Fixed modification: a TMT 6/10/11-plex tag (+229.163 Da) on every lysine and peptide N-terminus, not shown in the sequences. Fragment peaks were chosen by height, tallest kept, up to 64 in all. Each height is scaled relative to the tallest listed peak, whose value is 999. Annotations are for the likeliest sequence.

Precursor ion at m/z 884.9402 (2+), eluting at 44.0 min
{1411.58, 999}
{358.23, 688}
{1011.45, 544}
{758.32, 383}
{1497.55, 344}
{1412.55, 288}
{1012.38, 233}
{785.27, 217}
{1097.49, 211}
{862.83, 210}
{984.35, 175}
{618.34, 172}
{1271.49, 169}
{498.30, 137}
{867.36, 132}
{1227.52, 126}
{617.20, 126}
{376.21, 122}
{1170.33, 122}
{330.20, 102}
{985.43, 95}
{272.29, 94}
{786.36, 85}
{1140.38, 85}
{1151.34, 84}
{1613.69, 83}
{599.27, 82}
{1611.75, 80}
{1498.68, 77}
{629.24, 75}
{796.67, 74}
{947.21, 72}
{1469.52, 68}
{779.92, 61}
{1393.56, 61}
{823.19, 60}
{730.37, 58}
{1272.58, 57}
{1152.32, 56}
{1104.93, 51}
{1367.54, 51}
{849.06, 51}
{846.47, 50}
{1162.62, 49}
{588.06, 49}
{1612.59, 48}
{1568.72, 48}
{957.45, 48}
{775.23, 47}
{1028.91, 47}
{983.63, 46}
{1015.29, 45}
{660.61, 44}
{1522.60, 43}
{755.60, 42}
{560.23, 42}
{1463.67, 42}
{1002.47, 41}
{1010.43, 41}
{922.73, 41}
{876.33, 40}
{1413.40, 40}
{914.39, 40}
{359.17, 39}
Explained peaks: 272.29 [y2]; 498.30 [y4]; 599.27 [y5]; 785.27 [y6]; 914.39 [y7]; 1011.45 [y8]; 1140.38 [y9]; 1227.52 [y10]; 1411.58 [y12]; 358.23 [b1]; 629.24 [b4]; 758.32 [b5]; 984.35 [b7]; 1170.33 [b8]; 1271.49 [b9]; 1497.55 [b11]; 1393.56 [y12-H2O]; 330.20 [a1]; 730.37 [a5]; 359.17 [b1 isotope]; 786.36 [y6 isotope]; 985.43 [b7 isotope]; 1012.38 [y8 isotope]; 1272.58 [b9 isotope]; 1412.55 [y12 isotope]; 1498.68 [b11 isotope]
Top candidate: QPSSEPEWTPEPR, probability 0.99
Mods: only the fixed ones
Elemental formula: C75[13C]4H118N19[15N]O26
Calculated mass: 1767.8631 Da
Precursor mass error: +1.6 ppm
Cleavages seen: 9 of 12
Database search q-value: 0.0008
Observed mass: 1767.866 Da
Residues the ladder does not order: P2-S3, P10-E11, P12-R13

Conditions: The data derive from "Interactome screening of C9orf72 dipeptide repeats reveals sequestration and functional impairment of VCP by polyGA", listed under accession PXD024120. Sample: Homo sapiens. Experimental condition: strain: HEK293T; material: cells; extract: streptavidin pull-down of biotinylated proteins; mixed conditions: BioID2 alone, BioID2-polyGP, -polyGA, -polyPA, -polyGR, -polyPR, pools. The digesting enzyme was trypsin. Which instrument and fragmentation? Orbitrap Fusion Lumos and CID. Fragment tolerance: 0.5 m/z.